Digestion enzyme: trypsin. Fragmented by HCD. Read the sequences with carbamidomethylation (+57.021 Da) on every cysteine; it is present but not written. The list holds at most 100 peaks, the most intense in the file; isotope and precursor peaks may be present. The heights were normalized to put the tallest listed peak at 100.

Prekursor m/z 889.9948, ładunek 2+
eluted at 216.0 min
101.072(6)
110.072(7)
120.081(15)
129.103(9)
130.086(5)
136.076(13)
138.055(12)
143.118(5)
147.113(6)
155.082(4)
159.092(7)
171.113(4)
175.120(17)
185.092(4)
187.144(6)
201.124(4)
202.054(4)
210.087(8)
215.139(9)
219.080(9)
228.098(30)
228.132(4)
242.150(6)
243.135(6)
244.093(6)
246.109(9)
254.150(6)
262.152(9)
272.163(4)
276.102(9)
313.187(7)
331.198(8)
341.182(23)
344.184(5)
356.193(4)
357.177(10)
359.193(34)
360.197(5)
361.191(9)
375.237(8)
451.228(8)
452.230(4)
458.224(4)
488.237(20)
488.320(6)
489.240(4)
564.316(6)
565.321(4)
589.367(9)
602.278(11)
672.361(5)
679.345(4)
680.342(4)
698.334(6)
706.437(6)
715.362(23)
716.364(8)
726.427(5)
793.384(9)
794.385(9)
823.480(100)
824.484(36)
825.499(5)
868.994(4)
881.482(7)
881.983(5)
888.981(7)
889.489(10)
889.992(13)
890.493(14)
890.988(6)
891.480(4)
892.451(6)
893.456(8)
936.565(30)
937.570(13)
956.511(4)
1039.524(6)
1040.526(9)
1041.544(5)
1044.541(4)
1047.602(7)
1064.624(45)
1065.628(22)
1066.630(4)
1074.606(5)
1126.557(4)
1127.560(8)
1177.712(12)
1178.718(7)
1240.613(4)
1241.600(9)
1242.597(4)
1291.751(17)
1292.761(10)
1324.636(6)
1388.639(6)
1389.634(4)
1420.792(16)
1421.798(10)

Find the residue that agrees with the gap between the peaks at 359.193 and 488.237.
The spacing of 129.044 matches glutamate (E), whose residue mass is 129.043.

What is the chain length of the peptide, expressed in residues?
It has 15 residues.

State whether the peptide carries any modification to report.
Modified: yes (carbamylation on the N-terminus).

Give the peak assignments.
imm Q at 101.07; imm H at 110.07; y1 at 175.12; int TI-CO at 187.14; int LS at 201.12; int TI at 215.14; b2-H2O at 228.10; int IQ at 242.15; int IE at 243.14; int EN at 244.09; b2 at 246.11; y2 at 262.15; a3 at 331.20; b3-H2O at 341.18; int TIE at 344.18; int NIQ at 356.19; int IEN at 357.18; b3 at 359.19; b3 isotope at 360.20; y3 at 375.24; int TIEN at 458.22; b4 at 488.24; y4 at 488.32; b4 isotope at 489.24; y5 at 589.37; b5 at 602.28; b6-NH3 at 698.33; b6 at 715.36; b6 isotope at 716.36; y6 at 726.43; y7 at 823.48; y7 isotope at 824.48; prec-NH3++ at 881.48; prec-NH3++ isotope at 881.98; prec++ at 889.99; prec++ isotope at 890.49; prec++ 2nd isotope at 890.99; y8 at 936.57; y8 isotope at 937.57; b8 at 956.51; y9-NH3 at 1047.60; y9 at 1064.62; y9 isotope at 1065.63; y9 2nd isotope at 1066.63; y10 at 1177.71; y10 isotope at 1178.72; y11 at 1291.75; y11 isotope at 1292.76; y12 at 1420.79; y12 isotope at 1421.80

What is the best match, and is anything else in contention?
1. (carb)-TTIENIQLPHTLLSR 99%

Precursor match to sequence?
Error in ppm: +3.6 (calculated m/z 889.9916).

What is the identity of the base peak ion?
Assignment for m/z 823.480: y7, i.e. the last 7 residues (PHTLLSR), charge 1+.

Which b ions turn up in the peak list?
b2, b3, b4, b5, b6 and b8.

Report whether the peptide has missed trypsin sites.
The peptide contains none.